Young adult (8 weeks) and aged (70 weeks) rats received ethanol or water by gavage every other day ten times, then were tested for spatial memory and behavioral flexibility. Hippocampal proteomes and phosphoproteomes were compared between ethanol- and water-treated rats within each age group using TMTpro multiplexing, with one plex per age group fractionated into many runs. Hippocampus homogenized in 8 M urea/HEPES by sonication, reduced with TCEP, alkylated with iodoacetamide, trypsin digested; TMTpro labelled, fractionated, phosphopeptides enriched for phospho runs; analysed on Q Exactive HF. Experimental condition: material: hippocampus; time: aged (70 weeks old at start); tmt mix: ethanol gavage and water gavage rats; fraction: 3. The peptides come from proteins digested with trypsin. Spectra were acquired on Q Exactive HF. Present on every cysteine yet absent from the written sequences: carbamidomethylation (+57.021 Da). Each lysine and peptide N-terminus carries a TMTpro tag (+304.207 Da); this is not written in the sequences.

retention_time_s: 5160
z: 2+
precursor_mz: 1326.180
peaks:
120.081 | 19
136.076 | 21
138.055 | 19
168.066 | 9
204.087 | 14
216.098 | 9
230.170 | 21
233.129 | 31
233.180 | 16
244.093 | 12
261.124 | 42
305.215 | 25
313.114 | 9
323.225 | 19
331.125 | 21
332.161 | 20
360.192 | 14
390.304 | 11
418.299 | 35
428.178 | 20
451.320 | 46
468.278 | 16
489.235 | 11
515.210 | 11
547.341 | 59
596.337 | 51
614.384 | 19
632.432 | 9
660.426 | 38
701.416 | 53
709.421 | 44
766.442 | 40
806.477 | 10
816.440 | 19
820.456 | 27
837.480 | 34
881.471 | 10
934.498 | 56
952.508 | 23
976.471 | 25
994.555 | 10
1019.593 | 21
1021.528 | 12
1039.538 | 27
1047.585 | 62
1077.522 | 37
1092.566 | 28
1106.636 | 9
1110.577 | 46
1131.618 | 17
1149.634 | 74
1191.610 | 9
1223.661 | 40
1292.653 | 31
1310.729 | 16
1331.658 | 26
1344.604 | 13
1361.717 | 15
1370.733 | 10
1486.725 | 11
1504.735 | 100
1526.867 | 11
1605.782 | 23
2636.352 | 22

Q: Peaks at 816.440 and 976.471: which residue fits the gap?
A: Taking the difference yields 160.031, in agreement with cysteine (C) with carbamidomethylation, residue mass 160.031.

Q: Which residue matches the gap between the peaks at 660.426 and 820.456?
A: The difference is 160.030, which corresponds to cysteine (C) with carbamidomethylation, residue mass 160.031.

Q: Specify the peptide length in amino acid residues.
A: It contains 17 residues.

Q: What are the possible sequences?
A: LEICNLTPDTLTCDSYK
Confidence in the match: 99%

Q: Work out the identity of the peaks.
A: 136.076: imm(Y), 305.215: whole tag, 390.304: a1, 418.299: b1, 451.320: y1, 547.341: b2, 614.384: y2, 632.432: a3, 660.426: b3, 701.416: y3, 816.440: y4, 820.456: b4, 934.498: b5, 976.471: y5, 1019.593: a6, 1047.585: b6, 1077.522: y6

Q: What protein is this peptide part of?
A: Calpain-2 catalytic subunit (Capn2, Q07009), residues 338 to 354.

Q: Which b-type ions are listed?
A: b1, b2, b3, b4, b5 and b6.